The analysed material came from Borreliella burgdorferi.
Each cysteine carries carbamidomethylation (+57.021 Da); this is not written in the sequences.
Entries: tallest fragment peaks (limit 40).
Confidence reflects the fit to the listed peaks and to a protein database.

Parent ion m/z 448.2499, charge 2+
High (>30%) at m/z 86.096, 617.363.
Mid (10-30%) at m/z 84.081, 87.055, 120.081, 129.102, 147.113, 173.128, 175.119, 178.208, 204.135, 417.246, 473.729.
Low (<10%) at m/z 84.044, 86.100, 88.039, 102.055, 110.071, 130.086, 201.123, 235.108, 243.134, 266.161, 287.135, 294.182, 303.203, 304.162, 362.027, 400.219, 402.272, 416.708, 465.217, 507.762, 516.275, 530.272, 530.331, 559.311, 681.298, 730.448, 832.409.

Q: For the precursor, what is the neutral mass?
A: Taking the proton mass 1.00728 off the m/z and then multiplying by 2 gives 894.485 Da.

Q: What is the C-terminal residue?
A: M, methionine.

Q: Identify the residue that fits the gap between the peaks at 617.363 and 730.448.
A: Delta = 113.085; match: leucine or isoleucine (L/I) (residue mass 113.084).

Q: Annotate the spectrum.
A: 304.16: b3 | 417.25: b4 | 530.33: b5 | 617.36: b6 | 730.45: b7 | 102.06: y1-CH4SO | 173.13: internal LS-CO | 201.12: internal LS | 86.10: L/I immonium | 120.08: F immonium

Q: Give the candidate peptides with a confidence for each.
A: FGVILSLM[Oxidation] (0.99)